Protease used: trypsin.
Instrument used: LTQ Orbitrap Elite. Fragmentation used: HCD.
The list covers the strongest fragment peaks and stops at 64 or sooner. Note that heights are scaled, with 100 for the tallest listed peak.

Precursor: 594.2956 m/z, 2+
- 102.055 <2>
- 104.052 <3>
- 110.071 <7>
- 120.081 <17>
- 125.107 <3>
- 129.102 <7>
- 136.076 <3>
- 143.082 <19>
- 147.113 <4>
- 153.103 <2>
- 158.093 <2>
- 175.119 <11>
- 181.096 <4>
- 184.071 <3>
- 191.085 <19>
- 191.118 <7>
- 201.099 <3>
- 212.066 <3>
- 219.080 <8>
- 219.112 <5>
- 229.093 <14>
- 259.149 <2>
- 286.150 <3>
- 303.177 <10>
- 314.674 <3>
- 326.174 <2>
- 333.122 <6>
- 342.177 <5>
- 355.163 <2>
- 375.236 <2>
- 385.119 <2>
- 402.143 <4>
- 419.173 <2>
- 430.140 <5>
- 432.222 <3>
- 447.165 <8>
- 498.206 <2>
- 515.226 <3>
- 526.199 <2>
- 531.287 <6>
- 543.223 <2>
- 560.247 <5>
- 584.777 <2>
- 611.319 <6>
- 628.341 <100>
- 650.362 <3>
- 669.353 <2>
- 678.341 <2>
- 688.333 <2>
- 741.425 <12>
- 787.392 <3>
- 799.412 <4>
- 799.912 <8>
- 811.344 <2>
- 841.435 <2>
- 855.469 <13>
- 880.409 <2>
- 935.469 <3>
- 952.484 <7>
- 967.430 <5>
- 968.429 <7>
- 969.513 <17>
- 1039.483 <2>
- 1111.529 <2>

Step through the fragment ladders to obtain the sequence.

For the precursor at m/z 594.2956 in charge state 2+, the neutral mass is 1186.577 Da.

Reading the y ions from the C-terminus, with water plus a proton (19.018) as the start:
y1 175.119: +156.101 = R
y2 303.177: +128.058 = Q
y3 432.222: +129.045 = E
y4 531.287: +99.065 = V
y5 628.341: +97.054 = P
y6 741.425: +113.084 = L/I
y7 855.469: +114.044 = N
y8 969.513: +114.044 = N
Between the last y ion and the whole peptide (MH+): 218.07 = maybe A + M(+15.99), or M + S; order not shown

b series from the N-terminal end, starting value H+ (1.007):
b2 219.080: +218.073 = maybe A + M(+15.99), or M + S; order not shown
b3 333.122: +114.042 = N
b4 447.165: +114.043 = N
b5 560.247: +113.082 = L/I

Reading, N- to C-terminus: <gap 218.073>NNLPVEQR (unresolved stretches are given as masses). L stands for leucine or isoleucine, which have the same mass.

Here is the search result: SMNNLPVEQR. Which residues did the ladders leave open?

218.073 = SM (calculated 218.073)
Total: 1186.576 Da calculated, 1186.577 Da from the precursor.

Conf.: 99%
Peak identities:
- y5, 628.341
- a2, 191.085
- y8, 969.513
- NN internal, 229.093
- y7, 855.469
- y6, 741.425
- y1, 175.119
- y2, 303.177
- b2, 219.080
- b4, 447.165
- y8-17, 952.484
- b3, 333.122
- y4, 531.287
- y5-17, 611.319
- b4-17, 430.140
- NNL internal, 342.177
- b5, 560.247
- y3, 432.222
- y2-17, 286.150
- y5(2+), 314.674
- imm(M), 104.052
- NN-28 internal, 201.099
- imm(E), 102.055
- b5-17, 543.223
- y1-17, 158.093
- a4, 419.173